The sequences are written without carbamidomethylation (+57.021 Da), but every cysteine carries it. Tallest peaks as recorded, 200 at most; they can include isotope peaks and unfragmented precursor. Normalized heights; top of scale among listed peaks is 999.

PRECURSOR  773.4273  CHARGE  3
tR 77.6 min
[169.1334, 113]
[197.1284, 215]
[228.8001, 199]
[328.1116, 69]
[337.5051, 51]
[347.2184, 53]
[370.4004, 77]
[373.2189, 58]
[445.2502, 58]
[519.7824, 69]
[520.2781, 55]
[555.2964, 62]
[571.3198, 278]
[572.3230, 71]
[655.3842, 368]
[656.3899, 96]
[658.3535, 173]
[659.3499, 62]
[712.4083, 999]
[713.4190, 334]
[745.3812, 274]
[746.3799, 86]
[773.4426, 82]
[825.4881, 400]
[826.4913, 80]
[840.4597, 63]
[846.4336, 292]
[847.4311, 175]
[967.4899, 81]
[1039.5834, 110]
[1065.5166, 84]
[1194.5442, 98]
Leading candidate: LKDAPDDLVAAAVDVLGPIAQAR - 90%
Modified residues: none; Chemical formula: C102H172N28O33; Calculated mass: 2317.2642 Da; Matched intensity: 45%; Bond coverage: 8 of 22; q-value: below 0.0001; Order taken from the database: L1-V9, A12-V13, D14-V15, P18-I19, A20-R23
Ions assigned: 712.4083 [y7] | 825.4881 [y8] | 655.3842 [y6] | 1039.5834 [y10] | 656.3899 [y6 iso1] | 967.4899 [b9] | 826.4913 [y8 iso1] | 328.1116 [internal PDD] | 519.7824 [b10^2] | 555.2964 [b11^2] | 445.2502 [y4]
Apparently also in the isolation window: GIPVIVATQMLESMTSSPTPTR/3 at m/z 772.74, with 373.2189 [y3] | 571.3198 [y5] | 658.3535 [y6] | 745.3812 [y7] | 846.4336 [y8]

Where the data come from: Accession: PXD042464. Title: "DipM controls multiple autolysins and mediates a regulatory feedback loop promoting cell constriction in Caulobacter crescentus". Sampled organism(s): Caulobacter vibrioides. The study maps protein interaction partners of the cell-division regulator DipM and its autolysin targets in Caulobacter crescentus by crosslinking co-immunoprecipitation and mass spectrometry. These runs belong to the SdpA-FLAG bait experiment, in which the FLAG-tagged lytic transglycosylase SdpA is compared with an untagged SdpA control strain. Sample details: strain: NA1000 derivative; material: cells; extract: anti-FLAG co-immunoprecipitation after formaldehyde crosslinking. The peptides result from digestion with trypsin. Instrument used: Q Exactive Plus. Fragmentation used: HCD.